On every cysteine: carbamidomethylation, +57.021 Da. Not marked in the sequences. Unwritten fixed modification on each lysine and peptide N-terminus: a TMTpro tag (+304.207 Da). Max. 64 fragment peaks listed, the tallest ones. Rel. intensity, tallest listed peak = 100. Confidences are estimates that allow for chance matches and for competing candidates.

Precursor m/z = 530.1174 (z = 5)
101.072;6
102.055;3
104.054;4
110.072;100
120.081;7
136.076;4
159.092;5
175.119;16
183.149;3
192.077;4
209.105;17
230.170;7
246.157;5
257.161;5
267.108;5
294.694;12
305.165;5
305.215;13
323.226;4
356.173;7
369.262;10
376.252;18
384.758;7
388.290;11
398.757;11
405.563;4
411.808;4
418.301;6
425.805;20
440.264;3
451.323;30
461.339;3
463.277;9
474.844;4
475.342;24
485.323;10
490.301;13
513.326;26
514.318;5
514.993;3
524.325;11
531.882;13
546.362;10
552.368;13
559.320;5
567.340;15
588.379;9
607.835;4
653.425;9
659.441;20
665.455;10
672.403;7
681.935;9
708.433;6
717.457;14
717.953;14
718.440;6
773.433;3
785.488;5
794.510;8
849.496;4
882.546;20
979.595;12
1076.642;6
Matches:
* KLVLQNGAHEVFNHK | 0.90
Modifications: only the fixed ones
Theoretical neutral mass: 2645.5587 Da
Mass error: -3.1 ppm
Intensity explained: 38%
Bonds covered: 9 of 14
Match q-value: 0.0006
From protein: Quinone oxidoreductase (Cryz, P47199)
Protein's organism: Mus musculus
Neutral mass: 2645.551 Da
Peak labels: immonium H = 110.072, y1 = 451.323, b3^2 = 475.342, b2^2 = 425.805, b4^2 = 531.882, intact tag = 305.215, y2^2 = 294.694, b1^2 = 369.262, y2 = 588.379, immonium F = 120.081, immonium Q = 101.072, b9^2 = 785.488, y7^3 = 405.563, y7^2 = 607.835, y4 = 849.496, immonium E = 102.055
Further peaks fit a co-eluting peptide: AHPPPLLLAEAR, charge 3, m/z 530.32; its peaks: y1 = 175.119, y2 = 246.157, y5 = 559.320, y6 = 672.403, y8 = 882.546, y9 = 979.595, y10 = 1076.642

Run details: Taxon: Mus musculus. The peptides result from digestion with trypsin. Measurements were performed with Orbitrap Fusion Lumos as the instrument.